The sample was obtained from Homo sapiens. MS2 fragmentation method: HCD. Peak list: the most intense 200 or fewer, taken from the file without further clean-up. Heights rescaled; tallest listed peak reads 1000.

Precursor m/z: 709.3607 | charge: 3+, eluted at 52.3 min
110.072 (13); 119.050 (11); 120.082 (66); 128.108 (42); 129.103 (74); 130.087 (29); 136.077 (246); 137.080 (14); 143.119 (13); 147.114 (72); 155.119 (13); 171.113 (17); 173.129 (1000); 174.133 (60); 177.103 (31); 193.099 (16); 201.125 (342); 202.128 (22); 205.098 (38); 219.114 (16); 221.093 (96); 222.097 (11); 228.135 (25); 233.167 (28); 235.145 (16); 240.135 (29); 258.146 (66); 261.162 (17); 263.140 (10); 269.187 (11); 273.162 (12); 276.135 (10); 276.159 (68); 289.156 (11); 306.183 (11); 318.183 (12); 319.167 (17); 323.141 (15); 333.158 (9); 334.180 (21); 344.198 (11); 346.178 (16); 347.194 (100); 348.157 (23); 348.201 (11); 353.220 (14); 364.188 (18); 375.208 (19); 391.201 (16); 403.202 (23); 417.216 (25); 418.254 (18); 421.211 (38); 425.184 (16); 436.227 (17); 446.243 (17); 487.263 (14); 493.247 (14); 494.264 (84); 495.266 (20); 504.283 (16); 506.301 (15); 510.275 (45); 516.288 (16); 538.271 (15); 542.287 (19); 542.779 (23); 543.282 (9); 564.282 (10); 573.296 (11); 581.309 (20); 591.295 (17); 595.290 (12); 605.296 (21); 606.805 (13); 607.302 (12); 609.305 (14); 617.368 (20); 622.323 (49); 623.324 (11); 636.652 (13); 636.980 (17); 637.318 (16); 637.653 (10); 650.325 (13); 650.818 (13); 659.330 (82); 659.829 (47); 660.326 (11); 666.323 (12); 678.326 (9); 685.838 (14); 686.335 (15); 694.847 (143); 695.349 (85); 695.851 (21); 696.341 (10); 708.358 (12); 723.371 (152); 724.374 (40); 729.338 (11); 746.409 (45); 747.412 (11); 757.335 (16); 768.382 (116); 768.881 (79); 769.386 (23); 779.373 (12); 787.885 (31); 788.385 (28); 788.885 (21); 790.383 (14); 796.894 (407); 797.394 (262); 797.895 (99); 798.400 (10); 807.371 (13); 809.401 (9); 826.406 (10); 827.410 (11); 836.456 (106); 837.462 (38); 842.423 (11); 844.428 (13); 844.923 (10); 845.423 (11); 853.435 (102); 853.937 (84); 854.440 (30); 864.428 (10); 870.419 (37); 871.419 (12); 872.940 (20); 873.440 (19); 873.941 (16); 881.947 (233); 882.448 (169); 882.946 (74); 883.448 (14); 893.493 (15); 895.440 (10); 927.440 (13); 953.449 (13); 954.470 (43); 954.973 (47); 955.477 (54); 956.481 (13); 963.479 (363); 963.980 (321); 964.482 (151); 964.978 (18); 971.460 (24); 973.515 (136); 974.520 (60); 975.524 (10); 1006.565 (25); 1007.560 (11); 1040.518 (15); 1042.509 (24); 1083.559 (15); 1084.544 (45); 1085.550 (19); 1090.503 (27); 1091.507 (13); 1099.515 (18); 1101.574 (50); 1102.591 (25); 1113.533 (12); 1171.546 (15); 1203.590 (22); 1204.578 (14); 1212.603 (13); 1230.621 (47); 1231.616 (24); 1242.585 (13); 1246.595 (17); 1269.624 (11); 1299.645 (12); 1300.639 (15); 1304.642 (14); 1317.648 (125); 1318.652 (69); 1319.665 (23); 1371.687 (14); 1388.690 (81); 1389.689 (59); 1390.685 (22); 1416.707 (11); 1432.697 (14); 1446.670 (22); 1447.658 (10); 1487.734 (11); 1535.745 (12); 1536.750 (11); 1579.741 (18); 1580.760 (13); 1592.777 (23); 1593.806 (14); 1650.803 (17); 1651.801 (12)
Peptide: TVYGLGFASEQHLTQFAEK
Certainty: 99%
Modified residues: none
Elemental formula: C97H144N24O30
Theoretical neutral mass: 2125.0480 Da
Mass error: +5.8 ppm
Bond coverage: 17 of 18
Taxon: Homo sapiens
Fragment annotation: 110.072 -> imm(H) | 120.082 -> imm(F) | 129.103 -> y1-H2O | 130.087 -> y1-NH3 | 136.077 -> imm(Y) | 137.080 -> imm(Y)+i | 143.119 -> internal GL-CO | 147.114 -> y1 | 171.113 -> internal GL | 173.129 -> a2 | 174.133 -> a2+i | 177.103 -> internal GF-CO | 193.099 -> internal YG-CO | 201.125 -> b2 | 202.128 -> b2+i | 205.098 -> internal GF | 219.114 -> internal FA | 221.093 -> internal YG | 222.097 -> internal YG+i | 228.135 -> internal GLG | 235.145 -> internal VY-CO | 258.146 -> y2-H2O | 263.140 -> internal VY | 276.135 -> internal QF | 276.159 -> y2 | 318.183 -> internal LGF | 334.180 -> internal YGL | 346.178 -> b3-H2O | 347.194 -> y3 | 348.157 -> internal FAE | 348.201 -> y3+i | 364.188 -> b3 | 375.208 -> internal GLGF | 391.201 -> internal YGLG | 403.202 -> b4-H2O | 421.211 -> b4 | 487.263 -> y8²⁺ | 494.264 -> y4 | 495.266 -> y4+i | 516.288 -> b5-H2O | 542.287 -> y9-H2O²⁺ | 542.779 -> y9-NH3²⁺ | 543.282 -> y9-NH3²⁺+i | 605.296 -> y5-NH3 | 606.805 -> y10-H2O²⁺ | 607.302 -> y10-H2O²⁺+i | 622.323 -> y5 | 623.324 -> y5+i | 650.325 -> y11-H2O²⁺ | 650.818 -> y11-NH3²⁺ | 659.330 -> y11²⁺ | 659.829 -> y11²⁺+i | 660.326 -> y11²⁺+2i | 685.838 -> y12-H2O²⁺ | 686.335 -> y12-NH3²⁺ | 694.847 -> y12²⁺ | 695.349 -> y12²⁺+i | 695.851 -> y12²⁺+2i | 723.371 -> y6 | 724.374 -> y6+i | 768.382 -> y13²⁺ | 768.881 -> y13²⁺+i | 769.386 -> y13²⁺+2i | 787.885 -> y14-H2O²⁺ | 788.385 -> y14-H2O²⁺+i | 788.885 -> y14-H2O²⁺+2i | 796.894 -> y14²⁺ | 797.394 -> y14²⁺+i | 797.895 -> y14²⁺+2i | 798.400 -> y14²⁺+3i | 836.456 -> y7 | 837.462 -> y7+i | 844.428 -> y15-H2O²⁺ | 844.923 -> y15-H2O²⁺+i | 845.423 -> y15-H2O²⁺+2i | 853.435 -> y15²⁺ | 853.937 -> y15²⁺+i | 854.440 -> y15²⁺+2i | 872.940 -> y16-H2O²⁺ | 873.440 -> y16-H2O²⁺+i | 873.941 -> y16-H2O²⁺+2i | 881.947 -> y16²⁺ | 882.448 -> y16²⁺+i | 882.946 -> y16²⁺+2i | 883.448 -> y16²⁺+3i | 954.470 -> y17-H2O²⁺ | 954.973 -> y17-H2O²⁺+i | 955.477 -> y17-H2O²⁺+2i | 963.479 -> y17²⁺ | 963.980 -> y17²⁺+i | 964.482 -> y17²⁺+2i | 964.978 -> y17²⁺+3i | 973.515 -> y8 | 974.520 -> y8+i | 975.524 -> y8+2i | 1083.559 -> y9-H2O | 1084.544 -> y9-NH3 | 1085.550 -> y9-NH3+i | 1101.574 -> y9 | 1212.603 -> y10-H2O | 1230.621 -> y10 | 1231.616 -> y10+i | 1299.645 -> y11-H2O | 1300.639 -> y11-H2O+i | 1317.648 -> y11 | 1318.652 -> y11+i | 1319.665 -> y11+2i | 1388.690 -> y12 | 1389.689 -> y12+i | 1390.685 -> y12+2i | 1487.734 -> b14-NH3 | 1535.745 -> y13 | 1536.750 -> y13+i | 1592.777 -> y14